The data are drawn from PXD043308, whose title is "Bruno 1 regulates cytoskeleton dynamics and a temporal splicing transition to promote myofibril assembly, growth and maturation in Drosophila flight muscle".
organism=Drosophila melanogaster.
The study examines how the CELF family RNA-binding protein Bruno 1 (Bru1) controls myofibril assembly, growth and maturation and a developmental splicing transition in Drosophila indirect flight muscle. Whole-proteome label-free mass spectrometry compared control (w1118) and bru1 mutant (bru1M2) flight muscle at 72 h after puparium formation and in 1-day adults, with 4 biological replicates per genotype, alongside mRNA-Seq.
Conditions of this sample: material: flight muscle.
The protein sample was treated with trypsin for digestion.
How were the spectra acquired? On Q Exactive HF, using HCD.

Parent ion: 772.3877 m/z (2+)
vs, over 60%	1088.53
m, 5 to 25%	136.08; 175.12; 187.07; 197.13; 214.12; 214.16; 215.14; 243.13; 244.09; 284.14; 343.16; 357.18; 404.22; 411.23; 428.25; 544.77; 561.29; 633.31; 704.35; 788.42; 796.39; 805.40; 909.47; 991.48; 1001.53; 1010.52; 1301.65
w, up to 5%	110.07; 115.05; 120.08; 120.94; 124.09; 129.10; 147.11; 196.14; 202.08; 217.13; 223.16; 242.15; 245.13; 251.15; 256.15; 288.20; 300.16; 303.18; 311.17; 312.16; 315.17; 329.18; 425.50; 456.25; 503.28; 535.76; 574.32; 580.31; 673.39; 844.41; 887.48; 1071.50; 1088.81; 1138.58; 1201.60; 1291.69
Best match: VGGELPWTAC[+57.0215]GLAGR [0.99]
Chemical formula: C67H106N20O20S
Monoisotopic mass: 1542.7613 Da
Error: -0.3 ppm
Explained intensity: 56%
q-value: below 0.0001
Species: Drosophila melanogaster
Labelled peaks: GG internal at 115.05; a2 at 129.10; y1 at 175.12; GE internal at 187.07; b3 at 214.12; GLA internal at 242.15; GGE internal at 244.09; PW-CO internal at 256.15; PW internal at 284.14; GEL internal at 300.16; y3 at 303.18; a4 at 315.17; b4 at 343.16; GGEL internal at 357.18; a5 at 428.25; b5 at 456.25; y10-H2O^2 at 535.76; y10^2 at 544.77; y6 at 633.31; y7 at 704.35; y8 at 805.40; y9 at 991.48; b10 at 1071.50; y10 at 1088.53; y11 at 1201.60
Probably co-isolated: IESNVNVDVAVGAEK [z=2] - y1 at 147.11; b2 at 243.13; y4 at 404.22; y5 at 503.28; y6 at 574.32; y7 at 673.39; y9 at 887.48; y10 at 1001.53